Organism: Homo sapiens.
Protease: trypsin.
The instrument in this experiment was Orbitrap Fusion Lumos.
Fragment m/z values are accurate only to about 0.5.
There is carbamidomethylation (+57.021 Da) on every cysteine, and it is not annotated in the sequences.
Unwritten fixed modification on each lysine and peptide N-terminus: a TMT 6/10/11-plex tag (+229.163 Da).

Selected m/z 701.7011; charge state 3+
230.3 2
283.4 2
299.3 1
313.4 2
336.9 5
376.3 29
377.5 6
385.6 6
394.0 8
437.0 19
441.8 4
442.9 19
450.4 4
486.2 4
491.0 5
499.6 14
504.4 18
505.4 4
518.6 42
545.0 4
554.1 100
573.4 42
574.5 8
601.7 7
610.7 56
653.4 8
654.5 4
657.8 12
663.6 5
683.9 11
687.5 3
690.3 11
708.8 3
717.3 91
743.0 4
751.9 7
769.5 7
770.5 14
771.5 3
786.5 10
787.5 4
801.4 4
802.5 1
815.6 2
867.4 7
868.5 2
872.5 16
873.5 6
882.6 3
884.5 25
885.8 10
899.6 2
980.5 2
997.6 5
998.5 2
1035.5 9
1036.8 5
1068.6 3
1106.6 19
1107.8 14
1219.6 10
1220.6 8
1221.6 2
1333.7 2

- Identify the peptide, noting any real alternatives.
  VDGSVNAYAINVS(+79.97)QK
Estimated confidence: 0.99

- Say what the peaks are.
  y1 +K 376.3; y2 +Q 504.4; y4 +VS(+79.97) 770.5; y5 +N 884.5; y5 2+ 442.9; y6 +I 997.6; y6 2+ 499.6; y7 +A 1068.6; b5 687.5; b6 +N 801.4; b7 +A 872.5; b7 2+ 437.0; b8 +Y 1035.5; b8 2+ 518.6; b9 +A 1106.6; b9 2+ 554.1; b10 +I 1219.6; b10 2+ 610.7; b11 +N 1333.7; b12 2+ +V 717.3; y3-H3PO4 573.4; y3-H2O 653.4; y4-H3PO4 2+ 336.9; y5-H3PO4 786.5; y5-NH3 867.4; y5-H3PO4 2+ 394.0; y6-H3PO4 899.6; y6-H3PO4 2+ 450.4; b14-H3PO4 2+ 815.6; y1 isotope 377.5; y2 isotope 505.4; y3-H3PO4 isotope 574.5; y3-H2O isotope 654.5; y4 isotope 771.5; y5-H3PO4 isotope 787.5; b6 isotope 802.5; y5-NH3 isotope 868.5; b7 isotope 873.5; y6 isotope 998.5; b10 isotope 1220.6